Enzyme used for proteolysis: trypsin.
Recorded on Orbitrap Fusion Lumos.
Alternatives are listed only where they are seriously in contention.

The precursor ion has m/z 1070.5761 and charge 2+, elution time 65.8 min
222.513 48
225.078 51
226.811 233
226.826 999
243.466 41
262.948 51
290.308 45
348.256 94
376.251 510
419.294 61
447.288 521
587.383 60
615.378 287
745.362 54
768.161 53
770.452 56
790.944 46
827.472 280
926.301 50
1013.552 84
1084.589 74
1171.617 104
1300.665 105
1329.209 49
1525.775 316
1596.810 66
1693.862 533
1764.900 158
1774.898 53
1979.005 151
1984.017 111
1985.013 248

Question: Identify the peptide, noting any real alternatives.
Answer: {"(tmtpro)-AAPAPQESAWGPAATIAAR": "high, 99%"}

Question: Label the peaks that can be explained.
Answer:
a_1 348.26
b_1 376.25
a_2 419.29
b_2 447.29
a_4 587.38
b_4 615.38
y_8 770.45
y_9 827.47
y_10 1013.55
y_11 1084.59
y_12 1171.62
y_13 1300.67
y_15 1525.78
y_16 1596.81
y_17 1693.86
y_18 1764.90

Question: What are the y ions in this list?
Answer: y8, y9, y10, y11, y12, y13, y15, y16, y17 and y18.